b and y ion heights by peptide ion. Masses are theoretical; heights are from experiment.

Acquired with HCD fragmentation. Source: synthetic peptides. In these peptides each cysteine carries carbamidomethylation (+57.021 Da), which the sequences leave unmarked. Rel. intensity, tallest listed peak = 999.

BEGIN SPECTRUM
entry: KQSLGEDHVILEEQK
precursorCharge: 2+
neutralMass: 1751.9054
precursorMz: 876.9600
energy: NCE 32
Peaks
147.113[337] <y1>,
257.161[892] <b2>,
275.171[798] <y2>,
344.193[200] <b3>,
404.214[487] <y3>,
448.217[288] <b8^2>,
457.277[181] <b4>,
497.751[368] <b9^2>,
514.298[60] <b5>,
533.257[664] <y4>,
554.293[314] <b10^2>,
610.835[221] <b11^2>,
643.341[128] <b6>,
646.341[999] <y5>,
648.825[57] <y11^2>,
675.357[267] <b12^2>,
705.367[43] <y12^2>,
739.878[359] <b13^2>,
748.883[461] <y13^2>,
758.368[371] <b7>,
759.425[648] <y6>,
803.907[391] <b14^2>,
812.912[237] <y14^2>,
858.493[288] <y7>,
895.427[371] <b8>,
994.495[620] <b9>,
995.552[660] <y8>,
1107.579[542] <b10>,
1110.579[211] <y9>,
1220.663[358] <b11>,
1239.622[100] <y10>,
1296.643[516] <y11>,
1349.706[315] <b12>,
1409.727[167] <y12>,
1478.749[324] <b13>,
1496.759[518] <y13>,
1606.807[56] <b14>,
1624.818[58] <y14>
END SPECTRUM

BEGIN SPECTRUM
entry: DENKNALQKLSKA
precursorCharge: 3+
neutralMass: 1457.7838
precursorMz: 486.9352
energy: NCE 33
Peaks
209.637[16] <y4^2>,
218.150[584] <y2>,
245.077[999] <b2>,
273.684[227] <y5^2>,
301.132[133] <b5^2>,
305.182[688] <y3>,
336.651[293] <b6^2>,
337.713[123] <y6^2>,
359.120[149] <b3>,
393.193[60] <b7^2>,
394.255[170] <y7^2>,
418.266[642] <y4>,
429.774[116] <y8^2>,
486.795[275] <y9^2>,
521.270[18] <b9^2>,
546.361[552] <y5>,
550.843[233] <y10^2>,
577.812[51] <b10^2>,
601.258[209] <b5>,
607.864[396] <y11^2>,
621.328[57] <b11^2>,
672.295[723] <b6>,
674.420[322] <y6>,
685.375[55] <b12^2>,
785.379[135] <b7>,
787.504[88] <y7>,
858.541[48] <y8>,
913.437[52] <b8>,
972.584[78] <y9>
END SPECTRUM

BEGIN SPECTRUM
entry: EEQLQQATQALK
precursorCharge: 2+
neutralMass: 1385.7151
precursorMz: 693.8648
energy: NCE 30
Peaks
147.113[494] <y1>,
259.092[171] <b2>,
260.197[272] <y2>,
331.234[274] <y3>,
387.151[588] <b3>,
459.293[215] <y4>,
500.235[261] <b4>,
560.340[401] <y5>,
564.822[83] <y10^2>,
631.377[769] <y6>,
759.436[999] <y7>,
887.495[944] <y8>,
1000.579[600] <y9>,
1127.533[94] <b10>,
1128.637[169] <y10>
END SPECTRUM

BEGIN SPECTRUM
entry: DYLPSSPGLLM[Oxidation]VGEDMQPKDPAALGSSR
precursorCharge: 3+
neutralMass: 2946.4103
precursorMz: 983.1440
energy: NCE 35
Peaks
136.073[82] <immonium Y>,
175.119[90] <y1>,
262.151[24] <y2>,
279.098[340] <b2>,
349.183[28] <y3>,
392.182[33] <b3>,
406.204[109] <y4>,
519.289[62] <y5>,
549.799[18] <y11^2>,
590.326[50] <y6>,
758.416[999] <y8>,
873.442[91] <y9>,
952.946[19] <y18^2>,
1001.537[16] <y10>,
1009.488[17] <y19^2>,
1098.590[255] <y11>,
1144.035[22] <b21^2>,
1186.583[12] <y23^2>,
1226.649[15] <y12>
END SPECTRUM

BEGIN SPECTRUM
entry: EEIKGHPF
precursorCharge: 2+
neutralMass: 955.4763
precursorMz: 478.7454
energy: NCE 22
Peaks
166.086[131] <y1>,
259.092[146] <b2>,
263.139[999] <y2>,
349.703[187] <y6^2>,
414.224[45] <y7^2>,
457.219[119] <y4>,
585.314[110] <y5>,
694.352[555] <b6>,
698.398[190] <y6>
END SPECTRUM

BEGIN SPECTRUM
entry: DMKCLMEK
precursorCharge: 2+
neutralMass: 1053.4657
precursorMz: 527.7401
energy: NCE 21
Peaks
147.113[91] <y1>,
247.075[40] <b2>,
276.155[50] <y2>,
375.170[12] <b3>,
404.706[210] <y6^2>,
407.196[26] <y3>,
470.227[999] <y7^2>,
520.280[16] <y4>,
535.200[18] <b4>,
648.284[25] <b5>,
680.311[177] <y5>,
779.325[30] <b6>,
808.406[144] <y6>,
908.367[65] <b7>
END SPECTRUM